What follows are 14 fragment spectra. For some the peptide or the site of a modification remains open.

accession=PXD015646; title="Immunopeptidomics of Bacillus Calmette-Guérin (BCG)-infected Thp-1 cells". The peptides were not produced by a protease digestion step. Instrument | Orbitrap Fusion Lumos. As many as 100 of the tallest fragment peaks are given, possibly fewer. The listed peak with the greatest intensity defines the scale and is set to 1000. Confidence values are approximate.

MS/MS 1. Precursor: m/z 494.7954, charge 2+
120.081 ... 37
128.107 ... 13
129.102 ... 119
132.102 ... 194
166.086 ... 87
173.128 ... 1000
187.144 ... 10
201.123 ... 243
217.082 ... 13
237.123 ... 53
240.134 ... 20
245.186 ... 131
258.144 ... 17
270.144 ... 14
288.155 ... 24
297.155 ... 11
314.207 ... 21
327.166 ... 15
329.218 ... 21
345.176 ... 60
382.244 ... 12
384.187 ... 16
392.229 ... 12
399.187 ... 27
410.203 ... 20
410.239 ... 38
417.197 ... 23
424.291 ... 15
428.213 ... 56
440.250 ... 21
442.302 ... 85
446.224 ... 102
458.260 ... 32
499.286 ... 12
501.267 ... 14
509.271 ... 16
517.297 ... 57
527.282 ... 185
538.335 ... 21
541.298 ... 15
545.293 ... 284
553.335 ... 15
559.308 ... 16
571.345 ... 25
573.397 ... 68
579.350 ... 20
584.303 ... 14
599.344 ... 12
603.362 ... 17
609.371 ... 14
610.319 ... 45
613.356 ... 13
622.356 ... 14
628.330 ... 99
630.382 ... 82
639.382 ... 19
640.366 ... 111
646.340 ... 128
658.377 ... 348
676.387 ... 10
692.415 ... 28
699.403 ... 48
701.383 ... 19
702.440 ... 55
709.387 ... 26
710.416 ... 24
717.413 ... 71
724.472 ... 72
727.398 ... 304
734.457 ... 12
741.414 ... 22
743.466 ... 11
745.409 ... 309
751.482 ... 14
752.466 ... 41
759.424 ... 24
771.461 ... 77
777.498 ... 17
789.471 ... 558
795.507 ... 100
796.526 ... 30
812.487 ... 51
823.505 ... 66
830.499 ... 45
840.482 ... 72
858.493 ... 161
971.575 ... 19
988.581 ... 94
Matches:
1) KPSPKTIAF - 75%
2) another sequence or form - 25%
Peak assignments: 166.09 is y1 +F, 237.12 is y2 +A, 579.35 is y5 +KTI, 410.24 is b4, 538.34 is b5 +K, 639.38 is b6 +T, 752.47 is b7 +I, 823.51 is b8 +A, 392.23 is b4-H2O, 622.36 is b6-NH3, 734.46 is b7-H2O, 382.24 is a4, 724.47 is a7, 795.51 is a8, 988.58 is p, 120.08 is immonium F

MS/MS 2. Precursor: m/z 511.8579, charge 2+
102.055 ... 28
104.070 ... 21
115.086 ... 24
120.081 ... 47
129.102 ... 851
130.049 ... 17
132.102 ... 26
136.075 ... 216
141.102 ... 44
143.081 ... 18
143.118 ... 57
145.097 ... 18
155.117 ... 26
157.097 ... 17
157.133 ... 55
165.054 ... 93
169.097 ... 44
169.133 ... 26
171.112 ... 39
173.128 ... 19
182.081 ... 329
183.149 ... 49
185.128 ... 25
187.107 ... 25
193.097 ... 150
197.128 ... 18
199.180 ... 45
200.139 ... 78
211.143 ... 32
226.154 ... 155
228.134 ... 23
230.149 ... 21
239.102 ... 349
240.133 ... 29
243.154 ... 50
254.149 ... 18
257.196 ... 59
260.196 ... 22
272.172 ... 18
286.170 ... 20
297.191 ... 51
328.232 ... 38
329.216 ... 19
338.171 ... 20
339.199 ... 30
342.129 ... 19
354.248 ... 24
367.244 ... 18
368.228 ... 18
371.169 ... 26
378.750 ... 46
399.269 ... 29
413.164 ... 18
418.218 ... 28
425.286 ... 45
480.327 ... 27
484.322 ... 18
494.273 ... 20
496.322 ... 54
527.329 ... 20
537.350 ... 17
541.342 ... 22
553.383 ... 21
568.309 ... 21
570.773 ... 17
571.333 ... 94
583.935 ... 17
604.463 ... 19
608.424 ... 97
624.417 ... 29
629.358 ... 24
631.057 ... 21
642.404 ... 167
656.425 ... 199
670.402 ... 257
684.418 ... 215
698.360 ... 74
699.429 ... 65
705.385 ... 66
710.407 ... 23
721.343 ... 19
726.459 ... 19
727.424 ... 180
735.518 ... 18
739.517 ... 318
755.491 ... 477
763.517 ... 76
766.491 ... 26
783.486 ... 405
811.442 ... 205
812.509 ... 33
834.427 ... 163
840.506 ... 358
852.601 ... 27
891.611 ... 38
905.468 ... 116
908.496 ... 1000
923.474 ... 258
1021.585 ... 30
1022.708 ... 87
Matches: no reliable match

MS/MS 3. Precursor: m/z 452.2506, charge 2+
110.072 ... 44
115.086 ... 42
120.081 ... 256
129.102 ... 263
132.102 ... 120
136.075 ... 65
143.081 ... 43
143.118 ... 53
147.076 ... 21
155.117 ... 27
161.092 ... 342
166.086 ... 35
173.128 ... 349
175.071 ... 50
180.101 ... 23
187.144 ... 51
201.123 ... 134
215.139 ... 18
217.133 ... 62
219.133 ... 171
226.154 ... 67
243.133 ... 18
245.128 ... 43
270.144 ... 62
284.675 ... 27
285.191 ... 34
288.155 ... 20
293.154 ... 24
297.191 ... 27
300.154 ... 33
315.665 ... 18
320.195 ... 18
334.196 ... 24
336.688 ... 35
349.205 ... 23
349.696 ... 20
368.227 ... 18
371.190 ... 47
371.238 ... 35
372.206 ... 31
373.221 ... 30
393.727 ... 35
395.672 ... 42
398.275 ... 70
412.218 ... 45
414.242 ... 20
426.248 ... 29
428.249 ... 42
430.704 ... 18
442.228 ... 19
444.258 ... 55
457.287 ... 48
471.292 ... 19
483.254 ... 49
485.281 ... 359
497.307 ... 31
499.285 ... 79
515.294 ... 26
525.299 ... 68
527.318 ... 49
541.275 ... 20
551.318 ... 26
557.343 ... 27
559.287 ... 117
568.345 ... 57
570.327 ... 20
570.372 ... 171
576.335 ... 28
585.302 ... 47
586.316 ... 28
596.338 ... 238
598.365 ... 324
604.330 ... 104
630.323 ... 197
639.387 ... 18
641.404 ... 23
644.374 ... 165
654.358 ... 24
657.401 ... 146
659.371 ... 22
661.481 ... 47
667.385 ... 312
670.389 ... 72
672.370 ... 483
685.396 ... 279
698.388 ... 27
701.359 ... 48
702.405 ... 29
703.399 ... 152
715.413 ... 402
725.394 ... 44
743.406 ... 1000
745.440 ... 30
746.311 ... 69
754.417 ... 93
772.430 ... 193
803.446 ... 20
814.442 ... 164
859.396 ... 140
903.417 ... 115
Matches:
1) FPKADLAAA - 95%
Chemical formula: C42H66N10O12 | Calculated mass: 902.4862 Da | Explained intensity: 41% | Backbone bonds with an ion: 7 of 8
Peak assignments: 161.09 is y2 +AA, 659.37 is y7, 245.13 is b2 +FP, 373.22 is b3 +K, 444.26 is b4 +A, 559.29 is b5 +D, 672.37 is b6 +L, 336.69 is b6²⁺, 743.41 is b7 +A, 372.21 is b7²⁺, 814.44 is b8 +A, 143.08 is y2-H2O, 442.23 is y5-H2O, 426.25 is b4-H2O, 541.28 is b5-H2O, 654.36 is b6-H2O, 725.39 is b7-H2O, 217.13 is a2, 644.37 is a6, 715.41 is a7, 297.19 is internal-PKA, 300.15 is internal-ADL, 371.19 is internal-ADLA, 412.22 is internal-PKAD, 428.25 is internal-KADL, 525.30 is internal-PKADL, 596.34 is internal-PKADLA, 120.08 is immonium F

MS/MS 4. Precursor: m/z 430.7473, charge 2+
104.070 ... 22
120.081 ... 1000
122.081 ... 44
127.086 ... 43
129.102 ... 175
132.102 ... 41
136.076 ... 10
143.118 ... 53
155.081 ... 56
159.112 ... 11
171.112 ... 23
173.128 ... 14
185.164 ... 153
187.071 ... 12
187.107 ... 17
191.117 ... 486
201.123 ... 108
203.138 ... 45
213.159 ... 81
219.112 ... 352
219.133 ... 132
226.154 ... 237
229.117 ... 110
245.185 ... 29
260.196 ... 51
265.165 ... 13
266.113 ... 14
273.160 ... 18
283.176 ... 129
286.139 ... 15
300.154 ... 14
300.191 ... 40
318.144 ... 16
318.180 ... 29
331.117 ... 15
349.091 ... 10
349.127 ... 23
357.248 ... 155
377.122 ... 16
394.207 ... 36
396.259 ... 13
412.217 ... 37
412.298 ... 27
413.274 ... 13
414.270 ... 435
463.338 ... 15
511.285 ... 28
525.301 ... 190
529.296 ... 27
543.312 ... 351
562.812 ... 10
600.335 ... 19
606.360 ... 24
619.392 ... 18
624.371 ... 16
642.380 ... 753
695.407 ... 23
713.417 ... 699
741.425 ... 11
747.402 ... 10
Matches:
1) FAVEGPKL - 98%
Chemical formula: C41H65N9O11 | Calculated mass: 859.4804 Da | Explained intensity: 83% | Backbone bonds with an ion: 7 of 7
Peak assignments: 132.10 is y1 +L, 260.20 is y2 +K, 357.25 is y3 +P, 414.27 is y4 +G, 543.31 is y5 +E, 642.38 is y6 +V, 713.42 is y7 +A, 219.11 is b2 +FA, 318.18 is b3 +V, 396.26 is y4-H2O, 525.30 is y5-H2O, 624.37 is y6-H2O, 695.41 is y7-H2O, 191.12 is a2, 127.09 is internal-GP-CO, 143.12 is internal-AV-CO, 155.08 is internal-GP, 171.11 is internal-AV, 187.07 is internal-EG, 201.12 is internal-VE-CO, 226.15 is internal-PK, 229.12 is internal-VE, 283.18 is internal-GPK, 286.14 is internal-VEG, 300.15 is internal-AVE, 412.22 is internal-EGPK, 120.08 is immonium F

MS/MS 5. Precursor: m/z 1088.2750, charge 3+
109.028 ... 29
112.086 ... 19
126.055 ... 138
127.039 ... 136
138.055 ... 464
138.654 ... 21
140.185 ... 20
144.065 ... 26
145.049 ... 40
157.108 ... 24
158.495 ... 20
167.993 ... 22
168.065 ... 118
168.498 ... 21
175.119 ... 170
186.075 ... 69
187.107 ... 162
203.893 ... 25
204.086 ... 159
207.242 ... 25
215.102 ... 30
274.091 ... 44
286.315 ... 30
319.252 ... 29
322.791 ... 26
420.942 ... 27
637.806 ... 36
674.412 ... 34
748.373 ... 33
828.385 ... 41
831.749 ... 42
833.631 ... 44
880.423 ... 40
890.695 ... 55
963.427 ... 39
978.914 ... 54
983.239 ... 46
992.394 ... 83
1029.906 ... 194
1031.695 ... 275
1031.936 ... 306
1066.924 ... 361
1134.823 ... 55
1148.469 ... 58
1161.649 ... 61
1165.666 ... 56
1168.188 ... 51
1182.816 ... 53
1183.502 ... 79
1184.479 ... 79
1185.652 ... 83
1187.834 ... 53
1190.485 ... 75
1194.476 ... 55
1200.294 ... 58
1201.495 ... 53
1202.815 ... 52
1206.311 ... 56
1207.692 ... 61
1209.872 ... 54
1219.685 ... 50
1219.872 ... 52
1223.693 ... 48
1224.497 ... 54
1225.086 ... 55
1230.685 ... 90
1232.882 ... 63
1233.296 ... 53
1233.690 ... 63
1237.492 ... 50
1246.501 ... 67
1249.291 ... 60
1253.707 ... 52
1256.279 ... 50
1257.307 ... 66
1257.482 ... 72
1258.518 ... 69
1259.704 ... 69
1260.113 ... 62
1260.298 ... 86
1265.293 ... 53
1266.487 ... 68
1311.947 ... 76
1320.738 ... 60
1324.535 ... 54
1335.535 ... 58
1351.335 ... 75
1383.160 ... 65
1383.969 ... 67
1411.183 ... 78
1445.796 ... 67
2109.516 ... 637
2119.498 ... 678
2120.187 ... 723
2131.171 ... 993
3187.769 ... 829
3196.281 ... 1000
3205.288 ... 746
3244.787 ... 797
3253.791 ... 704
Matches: no reliable match

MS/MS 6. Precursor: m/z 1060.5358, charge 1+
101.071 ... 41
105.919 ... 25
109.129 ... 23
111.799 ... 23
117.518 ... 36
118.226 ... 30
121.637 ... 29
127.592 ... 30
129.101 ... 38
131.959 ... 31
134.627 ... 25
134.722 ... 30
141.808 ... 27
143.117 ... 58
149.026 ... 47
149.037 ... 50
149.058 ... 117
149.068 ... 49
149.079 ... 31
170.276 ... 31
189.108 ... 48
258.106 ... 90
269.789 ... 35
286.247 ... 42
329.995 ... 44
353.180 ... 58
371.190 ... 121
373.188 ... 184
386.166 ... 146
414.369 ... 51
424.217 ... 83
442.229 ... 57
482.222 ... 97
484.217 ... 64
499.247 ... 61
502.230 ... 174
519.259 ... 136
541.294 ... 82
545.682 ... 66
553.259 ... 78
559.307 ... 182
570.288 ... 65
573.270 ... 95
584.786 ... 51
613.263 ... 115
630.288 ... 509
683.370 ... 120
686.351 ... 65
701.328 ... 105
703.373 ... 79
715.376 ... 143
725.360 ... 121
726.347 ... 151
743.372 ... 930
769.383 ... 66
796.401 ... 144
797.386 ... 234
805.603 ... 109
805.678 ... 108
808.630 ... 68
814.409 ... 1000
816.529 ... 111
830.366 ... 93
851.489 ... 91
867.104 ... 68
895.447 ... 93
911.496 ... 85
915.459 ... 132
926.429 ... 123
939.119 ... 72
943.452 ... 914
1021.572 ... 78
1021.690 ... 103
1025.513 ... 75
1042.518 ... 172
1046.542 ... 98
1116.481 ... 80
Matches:
1) MLQEQLAEV - 98%
Chemical formula: C45H77N11O16S | Calculated mass: 1059.5270 Da | Explained intensity: 64% | Backbone bonds with an ion: 6 of 8
Peak assignments: 559.31 is y5, 373.19 is b3 +MLQ, 502.23 is b4 +E, 630.29 is b5 +Q, 743.37 is b6 +L, 814.41 is b7 +A, 943.45 is b8 +E, 541.29 is y5-H2O, 484.22 is b4-H2O, 613.26 is b5-NH3, 725.36 is b6-H2O, 726.35 is b6-NH3, 796.40 is b7-H2O, 797.39 is b7-NH3, 926.43 is b8-NH3, 715.38 is a6, 915.46 is a8, 1042.52 is p-H2O, 258.11 is internal-QE, 353.18 is internal-LQE-H2O, 371.19 is internal-LQE, 386.17 is internal-QEQ, 442.23 is internal-EQLA, 499.25 is internal-LQEQ, 101.07 is immonium Q

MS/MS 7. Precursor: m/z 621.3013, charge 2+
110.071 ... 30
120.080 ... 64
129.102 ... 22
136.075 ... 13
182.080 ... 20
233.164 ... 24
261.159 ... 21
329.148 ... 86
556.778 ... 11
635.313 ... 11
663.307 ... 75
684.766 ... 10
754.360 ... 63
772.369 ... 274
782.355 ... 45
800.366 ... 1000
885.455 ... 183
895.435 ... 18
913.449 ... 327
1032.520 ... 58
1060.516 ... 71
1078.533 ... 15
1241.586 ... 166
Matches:
1) EERTFHIFY - 95%
Chemical formula: C59H80N14O16 | Calculated mass: 1240.5877 Da | Explained intensity: 96% | Backbone bonds with an ion: 5 of 8
Peak assignments: 182.08 is y1 +Y, 329.15 is y2 +F, 556.78 is y8²⁺, 663.31 is b5, 800.37 is b6 +H, 913.45 is b7 +I, 1060.52 is b8 +F, 782.36 is b6-H2O, 895.44 is b7-H2O, 635.31 is a5, 772.37 is a6, 885.46 is a7, 1032.52 is a8, 1241.59 is p, 233.16 is internal-IF-CO, 261.16 is internal-IF, 110.07 is immonium H, 120.08 is immonium F, 136.08 is immonium Y

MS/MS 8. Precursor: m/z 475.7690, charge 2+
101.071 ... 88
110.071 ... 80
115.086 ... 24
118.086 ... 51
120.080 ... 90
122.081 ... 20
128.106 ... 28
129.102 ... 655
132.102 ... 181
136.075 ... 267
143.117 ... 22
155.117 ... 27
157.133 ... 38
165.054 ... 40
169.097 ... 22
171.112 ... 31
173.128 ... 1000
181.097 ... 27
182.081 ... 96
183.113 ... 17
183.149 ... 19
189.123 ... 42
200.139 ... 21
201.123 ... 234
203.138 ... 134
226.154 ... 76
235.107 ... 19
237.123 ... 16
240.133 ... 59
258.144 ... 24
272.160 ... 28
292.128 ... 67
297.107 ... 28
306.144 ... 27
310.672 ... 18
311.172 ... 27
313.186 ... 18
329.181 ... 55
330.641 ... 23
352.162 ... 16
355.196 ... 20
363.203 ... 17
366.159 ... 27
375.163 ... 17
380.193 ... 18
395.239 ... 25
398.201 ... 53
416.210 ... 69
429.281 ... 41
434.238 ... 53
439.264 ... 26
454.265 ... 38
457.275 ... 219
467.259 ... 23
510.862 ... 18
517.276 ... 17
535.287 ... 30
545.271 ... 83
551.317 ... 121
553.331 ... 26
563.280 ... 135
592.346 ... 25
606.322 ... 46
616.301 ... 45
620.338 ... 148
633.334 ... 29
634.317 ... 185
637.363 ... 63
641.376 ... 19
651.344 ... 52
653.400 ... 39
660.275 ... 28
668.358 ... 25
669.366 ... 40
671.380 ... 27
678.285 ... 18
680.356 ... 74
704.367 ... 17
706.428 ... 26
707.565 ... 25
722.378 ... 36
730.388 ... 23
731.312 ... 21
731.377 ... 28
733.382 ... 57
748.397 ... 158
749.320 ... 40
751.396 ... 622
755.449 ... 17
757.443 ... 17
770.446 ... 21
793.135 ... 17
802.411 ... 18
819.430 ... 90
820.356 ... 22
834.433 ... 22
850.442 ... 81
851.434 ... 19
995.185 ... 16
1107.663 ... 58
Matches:
1) KASAVYQAL - 90%
Chemical formula: C43H71N11O13 | Calculated mass: 949.5233 Da | Explained intensity: 33% | Backbone bonds with an ion: 5 of 8
Peak assignments: 132.10 is y1 +L, 203.14 is y2 +A, 751.40 is y7, 200.14 is b2 +KA, 457.28 is b5 +SAV, 620.34 is b6 +Y, 310.67 is b6²⁺, 748.40 is b7 +Q, 819.43 is b8 +A, 313.19 is y3-H2O, 733.38 is y7-H2O, 183.11 is b2-NH3, 439.26 is b5-H2O, 730.39 is b7-H2O, 731.38 is b7-NH3, 802.41 is b8-NH3, 429.28 is a5, 592.35 is a6, 467.26 is p-NH3²⁺, 240.13 is internal-SAV-H2O, 258.14 is internal-SAV, 329.18 is internal-ASAV, 101.07 is immonium Q, 136.08 is immonium Y

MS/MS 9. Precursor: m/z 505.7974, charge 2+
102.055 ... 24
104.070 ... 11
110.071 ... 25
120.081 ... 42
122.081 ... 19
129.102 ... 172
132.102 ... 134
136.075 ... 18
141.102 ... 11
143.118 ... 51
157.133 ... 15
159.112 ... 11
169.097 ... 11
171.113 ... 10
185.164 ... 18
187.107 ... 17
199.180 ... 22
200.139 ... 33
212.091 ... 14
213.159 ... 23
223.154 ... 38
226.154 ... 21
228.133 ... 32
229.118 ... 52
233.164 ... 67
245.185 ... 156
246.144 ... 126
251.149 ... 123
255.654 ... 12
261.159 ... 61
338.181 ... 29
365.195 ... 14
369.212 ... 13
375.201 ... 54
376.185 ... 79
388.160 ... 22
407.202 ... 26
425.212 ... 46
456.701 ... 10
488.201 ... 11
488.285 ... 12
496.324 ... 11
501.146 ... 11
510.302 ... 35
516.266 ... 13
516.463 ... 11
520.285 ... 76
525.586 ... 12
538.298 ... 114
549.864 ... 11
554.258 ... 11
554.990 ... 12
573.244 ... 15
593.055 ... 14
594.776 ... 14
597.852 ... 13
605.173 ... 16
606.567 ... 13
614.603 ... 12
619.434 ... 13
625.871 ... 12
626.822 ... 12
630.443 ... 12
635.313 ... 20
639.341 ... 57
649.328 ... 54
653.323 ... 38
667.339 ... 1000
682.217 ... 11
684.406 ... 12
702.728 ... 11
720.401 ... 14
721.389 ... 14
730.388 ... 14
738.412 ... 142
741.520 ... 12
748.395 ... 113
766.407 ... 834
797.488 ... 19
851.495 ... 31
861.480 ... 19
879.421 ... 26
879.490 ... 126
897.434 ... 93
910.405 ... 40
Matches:
1) HLSSIEVLI - 98%
Chemical formula: C46H79N11O14 | Calculated mass: 1009.5808 Da | Explained intensity: 68% | Backbone bonds with an ion: 7 of 8
Peak assignments: 132.10 is y1 +I, 245.19 is y2 +L, 251.15 is b2 +HL, 338.18 is b3 +S, 425.21 is b4 +S, 538.30 is b5 +I, 667.34 is b6 +E, 766.41 is b7 +V, 879.49 is b8 +L, 407.20 is b4-H2O, 520.29 is b5-H2O, 649.33 is b6-H2O, 748.40 is b7-H2O, 861.48 is b8-H2O, 223.15 is a2, 510.30 is a5, 639.34 is a6, 738.41 is a7, 851.50 is a8, 185.16 is internal-VL-CO, 213.16 is internal-VL, 229.12 is internal-EV, 102.06 is immonium E, 110.07 is immonium H

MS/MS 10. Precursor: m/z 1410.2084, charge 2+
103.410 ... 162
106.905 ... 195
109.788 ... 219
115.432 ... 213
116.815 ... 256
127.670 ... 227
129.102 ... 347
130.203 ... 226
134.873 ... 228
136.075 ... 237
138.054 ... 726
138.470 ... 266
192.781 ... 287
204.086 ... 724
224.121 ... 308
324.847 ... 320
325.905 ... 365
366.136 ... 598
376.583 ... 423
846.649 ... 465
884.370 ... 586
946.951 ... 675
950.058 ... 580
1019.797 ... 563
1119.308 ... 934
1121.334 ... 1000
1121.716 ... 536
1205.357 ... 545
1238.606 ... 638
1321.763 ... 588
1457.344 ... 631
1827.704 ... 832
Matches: unassigned

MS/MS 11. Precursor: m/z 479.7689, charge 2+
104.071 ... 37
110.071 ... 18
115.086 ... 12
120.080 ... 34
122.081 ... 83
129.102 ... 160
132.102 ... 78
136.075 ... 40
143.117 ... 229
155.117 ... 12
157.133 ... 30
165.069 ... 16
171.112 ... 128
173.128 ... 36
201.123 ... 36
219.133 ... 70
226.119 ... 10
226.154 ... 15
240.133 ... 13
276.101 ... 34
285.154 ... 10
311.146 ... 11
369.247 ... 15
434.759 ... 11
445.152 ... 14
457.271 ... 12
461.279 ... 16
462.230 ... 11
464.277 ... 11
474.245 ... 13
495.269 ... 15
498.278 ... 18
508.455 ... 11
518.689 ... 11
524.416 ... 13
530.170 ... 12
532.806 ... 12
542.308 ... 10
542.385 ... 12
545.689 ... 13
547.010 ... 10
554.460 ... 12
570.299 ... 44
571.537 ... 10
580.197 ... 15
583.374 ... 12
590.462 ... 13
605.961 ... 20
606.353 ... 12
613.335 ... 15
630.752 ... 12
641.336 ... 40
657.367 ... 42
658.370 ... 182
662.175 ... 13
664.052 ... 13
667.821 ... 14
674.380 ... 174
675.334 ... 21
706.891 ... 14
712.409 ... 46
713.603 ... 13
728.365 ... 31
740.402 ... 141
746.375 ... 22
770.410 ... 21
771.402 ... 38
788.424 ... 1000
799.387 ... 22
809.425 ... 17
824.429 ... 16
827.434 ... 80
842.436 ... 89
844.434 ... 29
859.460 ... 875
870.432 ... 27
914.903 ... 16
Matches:
1) VANLRGESL - 95%
Chemical formula: C40H71N13O14 | Calculated mass: 957.5243 Da | Explained intensity: 67% | Backbone bonds with an ion: 5 of 8
Peak assignments: 132.10 is y1 +L, 219.13 is y2 +S, 674.38 is y6, 788.42 is y7 +N, 859.46 is y8 +A, 171.11 is b2 +VA, 285.15 is b3 +N, 740.40 is b7, 827.43 is b8 +S, 201.12 is y2-H2O, 770.41 is y7-H2O, 771.40 is y7-NH3, 842.44 is y8-NH3, 809.43 is b8-H2O, 143.12 is a2, 712.41 is a7

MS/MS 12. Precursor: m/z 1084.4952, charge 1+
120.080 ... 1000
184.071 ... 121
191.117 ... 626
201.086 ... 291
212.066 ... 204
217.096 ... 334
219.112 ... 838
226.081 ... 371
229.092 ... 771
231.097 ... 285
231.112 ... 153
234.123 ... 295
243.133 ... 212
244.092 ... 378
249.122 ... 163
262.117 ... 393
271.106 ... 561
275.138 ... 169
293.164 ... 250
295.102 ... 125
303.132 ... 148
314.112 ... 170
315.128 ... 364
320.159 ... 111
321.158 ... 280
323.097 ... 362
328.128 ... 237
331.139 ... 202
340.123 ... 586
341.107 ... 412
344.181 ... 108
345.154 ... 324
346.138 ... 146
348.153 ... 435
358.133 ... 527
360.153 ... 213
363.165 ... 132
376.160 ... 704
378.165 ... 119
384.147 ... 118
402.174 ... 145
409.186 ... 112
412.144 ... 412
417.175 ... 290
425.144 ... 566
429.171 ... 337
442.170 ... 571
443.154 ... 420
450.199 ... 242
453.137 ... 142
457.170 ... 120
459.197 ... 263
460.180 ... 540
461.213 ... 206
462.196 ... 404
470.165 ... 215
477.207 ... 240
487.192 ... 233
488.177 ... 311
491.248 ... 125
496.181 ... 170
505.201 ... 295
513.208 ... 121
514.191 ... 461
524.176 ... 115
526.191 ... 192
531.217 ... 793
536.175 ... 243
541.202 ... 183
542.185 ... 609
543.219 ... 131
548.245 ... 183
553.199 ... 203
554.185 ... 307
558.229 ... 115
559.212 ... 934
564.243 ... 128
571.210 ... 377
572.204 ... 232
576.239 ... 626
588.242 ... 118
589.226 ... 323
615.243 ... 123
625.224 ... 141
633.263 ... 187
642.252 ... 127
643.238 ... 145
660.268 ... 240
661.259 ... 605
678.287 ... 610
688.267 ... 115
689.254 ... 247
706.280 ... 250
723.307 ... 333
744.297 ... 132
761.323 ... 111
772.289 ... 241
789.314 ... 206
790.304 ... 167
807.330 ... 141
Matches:
1) FAENNFTEL - 85%
2) another sequence or form - 15%
Chemical formula: C49H69N11O17 | Calculated mass: 1083.4873 Da | Explained intensity: 21% | Backbone bonds with an ion: 5 of 8
Peak assignments: 219.11 is b2 +FA, 348.15 is b3 +E, 462.20 is b4 +N, 576.24 is b5 +N, 723.31 is b6 +F, 243.13 is y2-H2O, 344.18 is y3-H2O, 491.25 is y4-H2O, 558.23 is b5-H2O, 559.21 is b5-NH3, 706.28 is b6-NH3, 807.33 is b7-NH3, 191.12 is a2, 320.16 is a3, 548.25 is a5, 120.08 is immonium F

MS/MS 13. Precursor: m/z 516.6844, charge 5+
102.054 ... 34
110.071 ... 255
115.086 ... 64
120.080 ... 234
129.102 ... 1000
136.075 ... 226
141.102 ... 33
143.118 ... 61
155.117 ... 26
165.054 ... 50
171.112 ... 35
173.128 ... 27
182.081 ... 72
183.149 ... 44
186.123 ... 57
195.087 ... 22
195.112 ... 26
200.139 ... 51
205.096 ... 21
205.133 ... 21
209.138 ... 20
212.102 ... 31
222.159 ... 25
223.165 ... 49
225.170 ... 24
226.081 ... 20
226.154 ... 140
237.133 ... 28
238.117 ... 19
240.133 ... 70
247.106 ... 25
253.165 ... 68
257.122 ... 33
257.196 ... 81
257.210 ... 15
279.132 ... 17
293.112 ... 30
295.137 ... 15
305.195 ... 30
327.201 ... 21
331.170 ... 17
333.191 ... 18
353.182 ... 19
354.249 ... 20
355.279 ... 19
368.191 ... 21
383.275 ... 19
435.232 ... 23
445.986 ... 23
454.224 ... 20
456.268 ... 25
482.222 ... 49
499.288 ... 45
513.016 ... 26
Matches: unknown

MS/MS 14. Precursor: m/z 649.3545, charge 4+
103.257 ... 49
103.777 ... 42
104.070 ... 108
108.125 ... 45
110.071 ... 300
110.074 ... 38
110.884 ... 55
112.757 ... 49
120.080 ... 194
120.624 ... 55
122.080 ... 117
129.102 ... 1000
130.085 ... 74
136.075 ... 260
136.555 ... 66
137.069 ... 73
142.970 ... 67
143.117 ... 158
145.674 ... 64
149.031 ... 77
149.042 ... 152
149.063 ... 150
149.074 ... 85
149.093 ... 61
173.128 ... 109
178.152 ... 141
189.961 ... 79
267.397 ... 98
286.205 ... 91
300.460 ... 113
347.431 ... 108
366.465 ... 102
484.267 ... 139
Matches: unidentified